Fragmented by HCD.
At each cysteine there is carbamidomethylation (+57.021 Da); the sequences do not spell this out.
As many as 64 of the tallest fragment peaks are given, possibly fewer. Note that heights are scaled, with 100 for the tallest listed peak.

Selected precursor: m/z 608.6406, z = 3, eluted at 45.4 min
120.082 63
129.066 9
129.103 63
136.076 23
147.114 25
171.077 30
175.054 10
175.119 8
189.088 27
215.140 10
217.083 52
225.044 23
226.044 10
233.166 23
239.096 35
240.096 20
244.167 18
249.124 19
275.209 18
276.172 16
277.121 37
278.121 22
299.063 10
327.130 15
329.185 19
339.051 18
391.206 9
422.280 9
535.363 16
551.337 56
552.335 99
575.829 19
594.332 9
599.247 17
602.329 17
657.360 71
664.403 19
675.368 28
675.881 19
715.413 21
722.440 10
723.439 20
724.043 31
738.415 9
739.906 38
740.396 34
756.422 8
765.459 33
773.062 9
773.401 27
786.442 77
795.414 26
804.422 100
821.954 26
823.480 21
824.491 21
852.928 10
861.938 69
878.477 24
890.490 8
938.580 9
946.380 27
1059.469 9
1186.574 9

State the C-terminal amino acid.
K (lysine).

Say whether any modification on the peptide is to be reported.
Negative.

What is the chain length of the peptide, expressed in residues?
The peptide has 15 residues.

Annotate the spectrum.
- 120.08: imm. F
- 129.10: y1-H2O
- 147.11: y1
- 189.09: a2
- 217.08: b2
- 275.21: y2
- 422.28: y3
- 535.36: y4
- 664.40: y5
- 675.37: y11^2
- 739.91: y12^2
- 765.46: y6
- 795.41: y13-H2O^2
- 804.42: y13^2
- 852.93: y14-H2O^2
- 861.94: y14^2
- 946.38: b8
- 1059.47: b9

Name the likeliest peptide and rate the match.
1) TDEEARDELTEIFKK	0.99

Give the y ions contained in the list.
y1, y2, y3, y4, y5, y6, y11, y12, y13 and y14.